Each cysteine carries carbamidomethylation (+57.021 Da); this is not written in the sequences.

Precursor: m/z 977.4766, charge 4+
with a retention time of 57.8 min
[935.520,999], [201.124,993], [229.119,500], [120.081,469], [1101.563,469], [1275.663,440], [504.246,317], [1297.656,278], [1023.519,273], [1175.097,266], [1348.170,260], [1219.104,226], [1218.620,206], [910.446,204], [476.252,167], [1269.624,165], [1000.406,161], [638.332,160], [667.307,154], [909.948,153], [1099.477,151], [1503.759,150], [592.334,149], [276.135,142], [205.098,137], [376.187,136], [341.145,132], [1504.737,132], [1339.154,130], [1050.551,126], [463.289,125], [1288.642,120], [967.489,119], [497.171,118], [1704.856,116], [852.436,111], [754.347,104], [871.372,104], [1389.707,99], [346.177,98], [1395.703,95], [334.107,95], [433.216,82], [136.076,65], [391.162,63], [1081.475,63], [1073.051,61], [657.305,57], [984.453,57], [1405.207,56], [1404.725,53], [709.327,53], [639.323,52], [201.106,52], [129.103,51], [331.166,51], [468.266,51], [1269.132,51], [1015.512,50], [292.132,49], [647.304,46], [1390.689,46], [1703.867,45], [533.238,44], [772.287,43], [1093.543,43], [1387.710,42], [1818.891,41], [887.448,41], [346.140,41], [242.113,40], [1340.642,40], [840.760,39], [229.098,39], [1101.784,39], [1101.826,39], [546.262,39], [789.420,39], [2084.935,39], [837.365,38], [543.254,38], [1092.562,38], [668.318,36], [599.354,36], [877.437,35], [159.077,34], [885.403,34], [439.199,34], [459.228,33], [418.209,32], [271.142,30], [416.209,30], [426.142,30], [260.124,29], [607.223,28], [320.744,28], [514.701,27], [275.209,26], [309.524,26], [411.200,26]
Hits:
  DIFGAYSMDVITGTSFGVNIDSLNNPQDPFVESTKK - 0.99
Mods: none | Chemical formula: C173H264N42O59S | Monoisotopic mass: 3905.8670 Da | Explained intensity: 79% | Protein: Cytochrome P450 3A5 (CYP3A5, P20815) | Taxon: Homo sapiens | Stretches of unproven order: D1-I2, M8-D9, N19-I20, S22-L23, P26-Q27, P29-V31, S33-T34
Ion assignments:
120.081: imm. F
129.103: y1-18
136.076: imm. Y
159.077: internal-TG
201.124: a2
205.098: internal-FG
229.119: b2
242.113: internal-TGT-18
260.124: internal-TGT
271.142: internal-GVN
275.209: y2
276.135: internal-FGA
292.132: internal-GAY
334.107: internal-SMD
341.145: internal-PQD
376.187: b3
418.209: internal-FGVN
433.216: b4
439.199: internal-FGAY
459.228: internal-MDVI
463.289: y4
468.266: y8^2
476.252: a5
497.171: internal-YSMD
504.246: b5
592.334: y5
638.332: y11^2
667.307: b6
754.347: b7
852.436: y15^2
909.948: y16^2
910.446: y16^2 isotope
935.520: y8
1000.406: b9
1023.519: y18^2
1050.551: y9
1073.051: y19^2
1081.475: b10-18
1092.562: y20-18^2
1099.477: b10
1101.563: y20^2
1175.097: y21^2
1218.620: y22^2
1269.132: y23^2
1275.663: y11
1288.642: y24-18^2
1297.656: y24^2
1339.154: y25-18^2
1348.170: y25^2
1389.707: y12
1395.703: y26-18^2
1404.725: y26^2
1503.759: y13
1703.867: y15
1818.891: y16

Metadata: Derived from Homo sapiens. The proteins had been digested by trypsin. Fragmentation method: HCD.